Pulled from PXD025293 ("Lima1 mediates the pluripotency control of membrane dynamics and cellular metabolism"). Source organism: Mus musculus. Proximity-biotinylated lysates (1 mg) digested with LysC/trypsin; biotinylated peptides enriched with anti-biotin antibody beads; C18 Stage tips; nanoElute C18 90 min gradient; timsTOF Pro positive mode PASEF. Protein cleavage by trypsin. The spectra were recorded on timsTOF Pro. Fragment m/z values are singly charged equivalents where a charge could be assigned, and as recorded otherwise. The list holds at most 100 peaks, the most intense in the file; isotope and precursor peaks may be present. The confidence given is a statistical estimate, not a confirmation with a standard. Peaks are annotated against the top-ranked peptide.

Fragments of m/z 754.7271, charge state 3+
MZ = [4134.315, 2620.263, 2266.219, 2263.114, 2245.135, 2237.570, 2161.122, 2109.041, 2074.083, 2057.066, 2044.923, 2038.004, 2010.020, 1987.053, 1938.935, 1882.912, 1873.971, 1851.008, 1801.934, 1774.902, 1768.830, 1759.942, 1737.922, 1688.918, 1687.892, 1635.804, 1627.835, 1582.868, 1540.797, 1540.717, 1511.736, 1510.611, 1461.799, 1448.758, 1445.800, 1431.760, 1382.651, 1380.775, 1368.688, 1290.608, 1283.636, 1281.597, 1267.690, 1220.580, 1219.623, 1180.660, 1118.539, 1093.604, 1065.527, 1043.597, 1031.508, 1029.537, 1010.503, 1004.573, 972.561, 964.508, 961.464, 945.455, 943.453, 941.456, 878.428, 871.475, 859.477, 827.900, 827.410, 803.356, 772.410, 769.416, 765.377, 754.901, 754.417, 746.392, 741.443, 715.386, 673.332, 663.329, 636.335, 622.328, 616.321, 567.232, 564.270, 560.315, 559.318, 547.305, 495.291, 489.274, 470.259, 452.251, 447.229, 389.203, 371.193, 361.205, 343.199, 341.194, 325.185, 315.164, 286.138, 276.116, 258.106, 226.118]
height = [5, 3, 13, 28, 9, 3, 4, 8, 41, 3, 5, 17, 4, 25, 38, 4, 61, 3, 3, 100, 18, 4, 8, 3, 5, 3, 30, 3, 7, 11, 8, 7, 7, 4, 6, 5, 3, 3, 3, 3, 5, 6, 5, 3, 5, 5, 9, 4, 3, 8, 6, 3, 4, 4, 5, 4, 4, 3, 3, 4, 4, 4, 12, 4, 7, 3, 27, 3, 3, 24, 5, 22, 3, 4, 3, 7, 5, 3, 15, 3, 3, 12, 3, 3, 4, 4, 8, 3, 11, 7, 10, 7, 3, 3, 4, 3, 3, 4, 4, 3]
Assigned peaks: 447.229 = y4; 560.315 = y5; 746.392 = y6; 859.477 = y7; 972.561 = y8; 1043.597 = y9; 1180.660 = y10; 1267.690 = y11; 1380.775 = y12; 1540.797 = y13; 1627.835 = y14; 1774.902 = y15; 1873.971 = y16; 1987.053 = y17; 2074.083 = y18; 2161.122 = y19; 276.116 = b3; 389.203 = b4; 1290.608 = b12; 2057.066 = y18-NH3; 258.106 = b3-H2O; 371.193 = b4-H2O; 470.259 = b5-H2O; 361.205 = a4
Leading candidate: TSSLVFSC(cam)ISHALLWISQGR
Estimated confidence: very high
Lower-ranked matches: nothing close
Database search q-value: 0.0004 | Source protein: Folylpolyglutamate synthase, mitochondrial (Fpgs, P48760) | Protein positions: 512-531 | Organism: Mus musculus | Neutral mass: 2261.159 Da | Order taken from the database: S17-R20